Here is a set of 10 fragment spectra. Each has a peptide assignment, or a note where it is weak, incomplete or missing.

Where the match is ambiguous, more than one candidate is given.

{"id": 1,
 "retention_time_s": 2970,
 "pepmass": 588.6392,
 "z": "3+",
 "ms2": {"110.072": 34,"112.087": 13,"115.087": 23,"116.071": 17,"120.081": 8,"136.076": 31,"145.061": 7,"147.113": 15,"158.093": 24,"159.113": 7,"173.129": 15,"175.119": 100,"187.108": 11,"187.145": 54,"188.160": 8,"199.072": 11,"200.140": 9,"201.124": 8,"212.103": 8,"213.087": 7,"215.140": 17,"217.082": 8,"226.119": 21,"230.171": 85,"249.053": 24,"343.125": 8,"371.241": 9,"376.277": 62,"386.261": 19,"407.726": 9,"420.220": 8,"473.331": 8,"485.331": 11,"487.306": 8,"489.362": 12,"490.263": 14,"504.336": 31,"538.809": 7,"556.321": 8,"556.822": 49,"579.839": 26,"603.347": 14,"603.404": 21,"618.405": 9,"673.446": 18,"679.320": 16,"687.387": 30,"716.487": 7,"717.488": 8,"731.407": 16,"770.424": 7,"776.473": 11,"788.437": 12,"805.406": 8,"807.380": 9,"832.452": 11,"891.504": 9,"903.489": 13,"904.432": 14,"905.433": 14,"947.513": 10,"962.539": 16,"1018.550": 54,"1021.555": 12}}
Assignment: [+229.1629]-GVVSDTAPQC[+57.0215]VSSAR at M+1 (confidence 0.99)
Elemental formula: C69[13C]4H124N21[15N]O26S
Matched intensity: 30%
Protein's organism: Drosophila melanogaster
Neutral mass: 1762.896 Da (M+1 peak)
Fragment ions: y1 (175.119) | y4 (420.220) | y6 (679.320) | y7 (807.380) | y8 (904.432) | b2 (386.261) | b3 (485.331) | b5 (687.387) | b6 (788.437) | y1-NH3 (158.093) | b6-H2O (770.424) | immonium R-NH3 (112.087) | cleaved tag (230.171) | y8 isotope (905.433)

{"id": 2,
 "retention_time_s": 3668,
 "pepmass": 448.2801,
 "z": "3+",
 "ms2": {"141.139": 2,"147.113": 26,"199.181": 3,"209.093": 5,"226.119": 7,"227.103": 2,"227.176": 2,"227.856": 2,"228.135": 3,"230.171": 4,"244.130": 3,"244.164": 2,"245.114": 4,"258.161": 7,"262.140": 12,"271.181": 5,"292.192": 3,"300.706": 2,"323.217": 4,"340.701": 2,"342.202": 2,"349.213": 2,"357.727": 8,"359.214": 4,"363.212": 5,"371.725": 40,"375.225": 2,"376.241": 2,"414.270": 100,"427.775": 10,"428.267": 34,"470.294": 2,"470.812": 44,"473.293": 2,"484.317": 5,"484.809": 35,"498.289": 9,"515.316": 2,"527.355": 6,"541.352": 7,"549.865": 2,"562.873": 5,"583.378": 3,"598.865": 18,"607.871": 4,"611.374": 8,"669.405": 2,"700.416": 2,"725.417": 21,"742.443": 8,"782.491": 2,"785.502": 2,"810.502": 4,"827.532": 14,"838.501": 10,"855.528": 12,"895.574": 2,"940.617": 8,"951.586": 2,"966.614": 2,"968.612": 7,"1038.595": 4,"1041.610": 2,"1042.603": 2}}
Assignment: NLIEK[+229.1629]LIDR (confidence 0.55)
Neutral mass: 1341.818 Da
Fragment ions: b2 (228.135) | b5 (827.532) | b5(2+) (414.270) | b6 (940.617) | b6(2+) (470.812) | b7(2+) (527.355) | b3-H2O (323.217) | b5-NH3 (810.502)

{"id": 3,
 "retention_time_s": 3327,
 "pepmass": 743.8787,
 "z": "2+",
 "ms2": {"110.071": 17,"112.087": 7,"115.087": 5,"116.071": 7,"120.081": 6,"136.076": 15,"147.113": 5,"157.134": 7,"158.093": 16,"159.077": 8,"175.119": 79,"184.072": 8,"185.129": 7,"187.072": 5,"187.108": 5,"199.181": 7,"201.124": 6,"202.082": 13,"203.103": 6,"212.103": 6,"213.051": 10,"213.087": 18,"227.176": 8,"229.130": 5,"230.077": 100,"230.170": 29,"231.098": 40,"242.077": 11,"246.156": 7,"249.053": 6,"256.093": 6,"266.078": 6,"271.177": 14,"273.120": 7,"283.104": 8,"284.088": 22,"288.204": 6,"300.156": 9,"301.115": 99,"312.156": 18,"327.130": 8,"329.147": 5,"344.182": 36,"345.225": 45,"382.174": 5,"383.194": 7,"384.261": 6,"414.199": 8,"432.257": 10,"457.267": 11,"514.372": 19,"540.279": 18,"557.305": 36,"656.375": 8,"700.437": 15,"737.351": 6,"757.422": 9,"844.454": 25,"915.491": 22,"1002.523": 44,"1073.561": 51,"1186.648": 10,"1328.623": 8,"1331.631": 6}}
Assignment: NDALASASTVPDVAR (confidence 0.99)
Elemental formula: C61H103N19O24
Precursor mass error: +0.3 ppm
Matched intensity: 68%
Protein's organism: Drosophila melanogaster
Neutral mass: 1485.743 Da
Fragment ions: y1 (175.119) | y2 (246.156) | y3 (345.225) | y5 (557.305) | y6 (656.375) | y7 (757.422) | y8 (844.454) | y9 (915.491) | y10 (1002.523) | y11 (1073.561) | y12 (1186.648) | b2 (230.077) | b3 (301.115) | b4 (414.199) | y1-NH3 (158.093) | y2-NH3 (229.130) | y5-NH3 (540.279) | b2-NH3 (213.051) | b3-H2O (283.104) | b3-NH3 (284.088) | a2 (202.082) | a3 (273.120) | internal AL-CO (157.134) | internal AS (159.077) | internal AL (185.129) | internal DA (187.072) | internal TV (201.124) | internal PD (213.087) | internal DAL (300.156) | internal VPD (312.156) | internal PDVA (383.194) | immonium R-NH3 (112.087)

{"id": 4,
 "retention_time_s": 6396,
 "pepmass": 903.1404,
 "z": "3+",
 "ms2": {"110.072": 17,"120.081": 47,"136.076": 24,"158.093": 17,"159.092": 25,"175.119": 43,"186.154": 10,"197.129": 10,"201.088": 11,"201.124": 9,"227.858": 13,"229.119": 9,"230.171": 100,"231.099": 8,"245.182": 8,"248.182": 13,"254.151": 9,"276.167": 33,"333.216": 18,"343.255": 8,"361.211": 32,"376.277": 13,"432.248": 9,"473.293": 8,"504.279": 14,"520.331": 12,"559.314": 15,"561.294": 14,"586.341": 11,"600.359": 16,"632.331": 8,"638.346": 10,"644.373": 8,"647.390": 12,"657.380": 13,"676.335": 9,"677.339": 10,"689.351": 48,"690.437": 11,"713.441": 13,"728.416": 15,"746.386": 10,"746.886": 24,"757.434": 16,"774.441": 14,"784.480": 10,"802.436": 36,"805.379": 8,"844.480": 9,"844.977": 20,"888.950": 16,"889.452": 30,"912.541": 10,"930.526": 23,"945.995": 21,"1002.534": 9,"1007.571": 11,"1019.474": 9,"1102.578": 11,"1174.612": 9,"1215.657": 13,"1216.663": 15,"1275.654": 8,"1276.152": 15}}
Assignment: [+229.1629]-MWEEVDK[+229.1629]DLGDLLAEVETR at M+1 (confidence 0.99)
Elemental formula: C113[13C]8H194N26[15N]2O39S
Matched intensity: 45%
Protein's organism: Drosophila melanogaster
Neutral mass: 2706.399 Da (M+1 peak)
Fragment ions: y1 (175.119) | y2 (276.167) | y4 (504.279) | y8 (930.526) | y10 (1102.578) | y11 (1215.657) | y13(2+) (844.480) | b1 (361.211) | b3 (676.335) | b4 (805.379) | b6 (1019.474) | b8(2+) (746.386) | b11(2+) (888.950) | y1-NH3 (158.093) | a1 (333.216) | immonium W (159.092) | cleaved tag (230.171) | b3 isotope (677.339) | b8(2+) isotope (746.886) | y13(2+) isotope (844.977) | b11(2+) isotope (889.452) | y11 isotope (1216.663)

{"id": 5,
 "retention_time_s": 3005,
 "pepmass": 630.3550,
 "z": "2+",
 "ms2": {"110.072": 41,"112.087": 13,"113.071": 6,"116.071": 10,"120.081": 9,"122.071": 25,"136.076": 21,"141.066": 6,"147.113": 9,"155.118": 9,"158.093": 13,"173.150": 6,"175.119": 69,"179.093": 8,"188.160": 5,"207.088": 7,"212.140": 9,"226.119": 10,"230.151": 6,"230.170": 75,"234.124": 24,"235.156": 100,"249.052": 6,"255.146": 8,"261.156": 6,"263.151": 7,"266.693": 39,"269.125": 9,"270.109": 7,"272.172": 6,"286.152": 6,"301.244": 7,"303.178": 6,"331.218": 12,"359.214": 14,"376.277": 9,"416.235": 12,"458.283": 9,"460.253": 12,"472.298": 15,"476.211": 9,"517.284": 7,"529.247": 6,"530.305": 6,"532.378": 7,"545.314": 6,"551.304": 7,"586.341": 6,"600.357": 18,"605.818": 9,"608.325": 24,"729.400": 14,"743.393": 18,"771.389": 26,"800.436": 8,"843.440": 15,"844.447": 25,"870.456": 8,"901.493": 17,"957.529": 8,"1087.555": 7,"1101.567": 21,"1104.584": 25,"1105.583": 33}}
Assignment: [+229.1629]-ELQENLQR at M+1 (confidence 0.99)
Elemental formula: C50[13C]4H92N15[15N]O18
Matched intensity: 30%
Protein's organism: Drosophila melanogaster
Neutral mass: 1258.695 Da (M+1 peak)
Fragment ions: y1 (175.119) | y2 (303.178) | y4 (530.305) | b1 (359.214) | b2 (472.298) | b3 (600.357) | b4 (729.400) | b5 (843.440) | y1-NH3 (158.093) | y2-NH3 (286.152) | a1 (331.218) | immonium R-NH3 (112.087) | cleaved tag (230.170) | b5 isotope (844.447)

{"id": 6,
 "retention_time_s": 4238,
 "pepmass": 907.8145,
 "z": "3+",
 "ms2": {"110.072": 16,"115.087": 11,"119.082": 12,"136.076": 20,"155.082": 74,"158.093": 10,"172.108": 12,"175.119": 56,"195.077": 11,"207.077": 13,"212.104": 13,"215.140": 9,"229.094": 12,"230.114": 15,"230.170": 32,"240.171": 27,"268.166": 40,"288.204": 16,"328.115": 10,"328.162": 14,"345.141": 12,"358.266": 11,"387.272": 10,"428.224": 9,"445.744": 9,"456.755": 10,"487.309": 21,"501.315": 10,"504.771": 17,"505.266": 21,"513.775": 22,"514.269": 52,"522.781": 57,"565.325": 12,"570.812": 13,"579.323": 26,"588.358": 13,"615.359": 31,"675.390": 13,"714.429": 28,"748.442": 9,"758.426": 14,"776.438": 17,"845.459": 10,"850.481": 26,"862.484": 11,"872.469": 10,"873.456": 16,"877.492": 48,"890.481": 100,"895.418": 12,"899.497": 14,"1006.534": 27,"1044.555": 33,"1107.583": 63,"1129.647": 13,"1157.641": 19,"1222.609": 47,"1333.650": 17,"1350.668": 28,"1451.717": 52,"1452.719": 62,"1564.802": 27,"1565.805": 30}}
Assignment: K[+229.1629]ETSTNPGIITQDTEYVNNVLR (confidence 0.65); alternatively [+229.1629]-KETSTNPGIITQDTEYVNNVLR (confidence 0.35)
The peaks do not settle the modification site.
Protein's organism: Drosophila melanogaster
Neutral mass: 2720.422 Da
Fragment ions (top candidate): y1 (175.119) | y2 (288.204) | y3 (387.272) | y4 (501.315) | y5 (615.359) | y6 (714.429) | y7 (877.492) | y8 (1006.534) | y9 (1107.583) | y10 (1222.609) | y11 (1350.668) | y12 (1451.717) | y13 (1564.802) | b2 (487.309) | b3 (588.358) | b4 (675.390) | b5 (776.438) | b6 (890.481) | b6(2+) (445.744) | b8 (1044.555) | b8(2+) (522.781) | b9 (1157.641) | b9(2+) (579.323) | y1-NH3 (158.093) | y11-NH3 (1333.650) | b5-H2O (758.426) | b6-H2O (872.469) | b6-NH3 (873.456) | b8-H2O(2+) (513.775) | b8-NH3(2+) (514.269) | b9-NH3(2+) (570.812) | a5 (748.442) | a6 (862.484) | a9 (1129.647) | internal PG (155.082) | internal NP (212.104) | internal IT (215.140) | internal NN (229.094) | internal TQ (230.114) | internal PGI (268.166) | internal VNN (328.162) | internal TQD (345.141) | immonium Y (136.076) | cleaved tag (230.170) | y12 isotope (1452.719) | y13 isotope (1565.805)

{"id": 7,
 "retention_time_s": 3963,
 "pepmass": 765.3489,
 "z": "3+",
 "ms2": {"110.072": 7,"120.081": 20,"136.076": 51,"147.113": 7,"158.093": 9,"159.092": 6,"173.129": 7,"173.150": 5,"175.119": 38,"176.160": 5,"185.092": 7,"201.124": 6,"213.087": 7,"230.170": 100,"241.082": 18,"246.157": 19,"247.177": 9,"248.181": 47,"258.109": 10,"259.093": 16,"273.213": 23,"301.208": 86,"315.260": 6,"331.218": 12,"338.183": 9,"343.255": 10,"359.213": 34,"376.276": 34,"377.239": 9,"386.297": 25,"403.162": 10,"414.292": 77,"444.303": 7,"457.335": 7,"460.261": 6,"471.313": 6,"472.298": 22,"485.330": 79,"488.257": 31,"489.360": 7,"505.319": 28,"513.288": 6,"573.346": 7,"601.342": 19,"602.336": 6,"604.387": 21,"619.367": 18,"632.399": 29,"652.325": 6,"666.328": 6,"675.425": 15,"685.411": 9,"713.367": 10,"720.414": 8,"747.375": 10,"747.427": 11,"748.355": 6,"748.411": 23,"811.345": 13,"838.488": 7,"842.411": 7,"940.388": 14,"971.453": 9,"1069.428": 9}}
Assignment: [+229.1629]-VS[+79.9663]DAEEEEEEYAVEK[+229.1629] (confidence 0.85)
Elemental formula: C89[13C]8H151N18[15N]2O41P
Precursor mass error: -1.9 ppm
Matched intensity: 27%
Protein's organism: Drosophila melanogaster
Neutral mass: 2293.025 Da
Fragment ions: y1 (376.276) | y2 (505.319) | y3 (604.387) | y4 (675.425) | y5 (838.488) | b5 (811.345) | b6 (940.388) | b7 (1069.428) | b3-H3PO4 (513.288) | b5-H3PO4 (713.367) | b6-H3PO4 (842.411) | b7-H3PO4 (971.453) | immonium Y (136.076) | cleaved tag (230.170)

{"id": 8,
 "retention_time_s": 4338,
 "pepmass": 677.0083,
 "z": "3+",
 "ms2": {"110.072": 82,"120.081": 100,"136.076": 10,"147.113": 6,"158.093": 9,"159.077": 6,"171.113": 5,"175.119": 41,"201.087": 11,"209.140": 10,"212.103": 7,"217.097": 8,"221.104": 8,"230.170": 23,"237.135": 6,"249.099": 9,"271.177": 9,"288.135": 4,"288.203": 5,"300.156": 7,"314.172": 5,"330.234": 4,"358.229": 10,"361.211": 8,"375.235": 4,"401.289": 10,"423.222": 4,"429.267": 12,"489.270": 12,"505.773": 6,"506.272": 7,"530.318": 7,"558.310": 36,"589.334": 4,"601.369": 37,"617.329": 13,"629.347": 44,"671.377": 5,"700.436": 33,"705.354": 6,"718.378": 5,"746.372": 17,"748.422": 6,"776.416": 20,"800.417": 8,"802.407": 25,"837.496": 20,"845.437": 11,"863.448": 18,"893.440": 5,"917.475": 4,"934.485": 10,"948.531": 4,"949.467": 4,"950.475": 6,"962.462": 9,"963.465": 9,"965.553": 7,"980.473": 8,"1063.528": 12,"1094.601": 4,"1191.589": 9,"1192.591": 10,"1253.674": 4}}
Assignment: [+229.1629]-MQQEFSVFPNSETVR at M+1 (confidence 0.99)
Elemental formula: C86[13C]4H139N22[15N]O28S
Matched intensity: 36%
Protein's organism: Drosophila melanogaster
Neutral mass: 2028.003 Da (M+1 peak)
Fragment ions: y1 (175.119) | y3 (375.235) | y6 (705.354) | y7 (802.407) | y8 (949.467) | b1 (361.211) | b2 (489.270) | b3 (617.329) | b4 (746.372) | b5 (893.440) | b6 (980.473) | y1-NH3 (158.093) | b6-H2O (962.462) | a3 (589.334) | a4 (718.378) | immonium F (120.081) | cleaved tag (230.170) | y8 isotope (950.475) | b6-H2O isotope (963.465)

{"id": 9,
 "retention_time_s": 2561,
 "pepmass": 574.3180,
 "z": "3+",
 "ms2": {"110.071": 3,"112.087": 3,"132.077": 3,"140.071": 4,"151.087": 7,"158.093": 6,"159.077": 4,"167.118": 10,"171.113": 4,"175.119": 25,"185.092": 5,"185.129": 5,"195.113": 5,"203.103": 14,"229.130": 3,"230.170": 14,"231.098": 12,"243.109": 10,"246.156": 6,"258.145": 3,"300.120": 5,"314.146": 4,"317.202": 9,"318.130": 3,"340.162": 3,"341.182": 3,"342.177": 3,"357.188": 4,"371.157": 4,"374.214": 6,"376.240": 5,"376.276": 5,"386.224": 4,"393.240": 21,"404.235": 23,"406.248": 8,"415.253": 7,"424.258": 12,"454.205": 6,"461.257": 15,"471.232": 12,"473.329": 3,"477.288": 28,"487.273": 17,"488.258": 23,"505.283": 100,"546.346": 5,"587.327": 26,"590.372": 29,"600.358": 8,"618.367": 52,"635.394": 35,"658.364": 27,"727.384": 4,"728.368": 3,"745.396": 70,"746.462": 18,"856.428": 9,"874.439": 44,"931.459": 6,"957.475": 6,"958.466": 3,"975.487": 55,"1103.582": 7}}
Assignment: SSTLK[+229.1629]TESAVNQAR (confidence 0.99)
Elemental formula: C68[13C]4H126N21[15N]O26
Precursor mass error: +0.2 ppm
Matched intensity: 51%
Protein's organism: Drosophila melanogaster
Neutral mass: 1719.932 Da
Fragment ions: y1 (175.119) | y2 (246.156) | y3 (374.214) | y4 (488.258) | y5 (587.327) | y6 (658.364) | y7 (745.396) | y8 (874.439) | y9 (975.487) | b5 (746.462) | b6(2+) (424.258) | y1-NH3 (158.093) | y2-NH3 (229.130) | y3-NH3 (357.188) | y4-NH3 (471.232) | y7-H2O (727.384) | y7-NH3 (728.368) | y8-H2O (856.428) | y9-H2O (957.475) | y9-NH3 (958.466) | b6-H2O(2+) (415.253) | internal SA (159.077) | internal AV (171.113) | internal TE-CO (203.103) | internal TE (231.098) | internal NQ (243.109) | internal SAV (258.145) | internal TES-H2O (300.120) | internal NQA (314.146) | internal TES (318.130) | internal VNQ (342.177) | immonium R-NH3 (112.087) | cleaved tag (230.170)

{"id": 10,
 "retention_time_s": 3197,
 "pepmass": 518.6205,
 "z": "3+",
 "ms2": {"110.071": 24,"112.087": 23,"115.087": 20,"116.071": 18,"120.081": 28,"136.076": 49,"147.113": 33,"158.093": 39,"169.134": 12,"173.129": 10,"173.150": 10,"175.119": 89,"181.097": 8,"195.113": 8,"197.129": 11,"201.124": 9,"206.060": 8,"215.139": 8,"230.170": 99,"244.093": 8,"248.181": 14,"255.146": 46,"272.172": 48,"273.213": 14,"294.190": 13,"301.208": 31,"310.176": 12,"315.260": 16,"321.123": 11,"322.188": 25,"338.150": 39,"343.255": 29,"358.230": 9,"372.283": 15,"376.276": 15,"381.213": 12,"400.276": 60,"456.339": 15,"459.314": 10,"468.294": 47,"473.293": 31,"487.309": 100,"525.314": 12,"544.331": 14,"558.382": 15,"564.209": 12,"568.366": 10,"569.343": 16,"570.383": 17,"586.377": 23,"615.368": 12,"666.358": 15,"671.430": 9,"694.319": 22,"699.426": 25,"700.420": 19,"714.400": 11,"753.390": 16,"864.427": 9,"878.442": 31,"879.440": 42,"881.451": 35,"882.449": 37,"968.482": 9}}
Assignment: [+229.1629]-AVSVNTSD[-18.0106]TPVPR (confidence 0.85)
Elemental formula: C64[13C]4H113N18[15N]O22
Precursor mass error: -1.0 ppm
Matched intensity: 48%
Protein's organism: Drosophila melanogaster
Neutral mass: 1552.840 Da
Fragment ions: y1 (175.119) | y2 (272.172) | y4 (468.294) | y5 (569.343) | y6 (666.358) | y7 (753.390) | y9 (968.482) | b1 (301.208) | b2 (400.276) | b3 (487.309) | b4 (586.377) | b5 (700.420) | y1-NH3 (158.093) | y2-NH3 (255.146) | b4-H2O (568.366) | a1 (273.213) | a2 (372.283) | a3 (459.314) | a4 (558.382) | immonium R-NH3 (112.087) | cleaved tag (230.170)

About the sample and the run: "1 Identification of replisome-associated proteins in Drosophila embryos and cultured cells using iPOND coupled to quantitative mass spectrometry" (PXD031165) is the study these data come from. organism=Drosophila melanogaster. Proteins were proteolysed with trypsin. Fragmented using HCD.